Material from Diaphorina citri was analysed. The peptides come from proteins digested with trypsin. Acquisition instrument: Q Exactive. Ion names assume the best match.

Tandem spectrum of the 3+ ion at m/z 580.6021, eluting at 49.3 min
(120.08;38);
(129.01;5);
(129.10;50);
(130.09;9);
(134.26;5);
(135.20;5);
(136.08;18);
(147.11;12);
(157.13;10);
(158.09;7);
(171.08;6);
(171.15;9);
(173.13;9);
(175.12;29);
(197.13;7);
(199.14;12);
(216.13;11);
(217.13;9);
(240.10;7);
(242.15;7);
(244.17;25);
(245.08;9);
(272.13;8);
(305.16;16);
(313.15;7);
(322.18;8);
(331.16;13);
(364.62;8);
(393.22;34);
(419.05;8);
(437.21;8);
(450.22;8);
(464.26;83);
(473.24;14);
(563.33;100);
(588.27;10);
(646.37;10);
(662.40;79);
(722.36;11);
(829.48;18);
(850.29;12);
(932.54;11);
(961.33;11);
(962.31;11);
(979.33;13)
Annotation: y5 at 563.33, y4 at 464.26, y6 at 662.40, Imm-F at 120.08, y3 at 393.22, y1 at 175.12, y2-NH3 at 305.16, b10 at 979.33, b9 at 850.29, VV internal at 199.14, b10-H2O at 961.33, VV-CO internal at 171.15, DE internal at 245.08, y2 at 322.18, y1-NH3 at 158.09, VAA internal at 242.15
Peptide call: MSGGATDDDEVVVAAFR (0.99)
Modified residues: none
Chemical formula: C72H114N20O28S
Calculated mass: 1738.7832 Da
Precursor error: +0.7 ppm
Explained intensity: 58%
Backbone bonds with an ion: 8 of 16
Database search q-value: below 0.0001
From protein: Myosin regulatory light chain 2 (LOC103515034, A0A3Q0J580)
Protein's organism: Diaphorina citri
Observed mass: 1738.784 Da
Order not shown by the fragments: M1-D9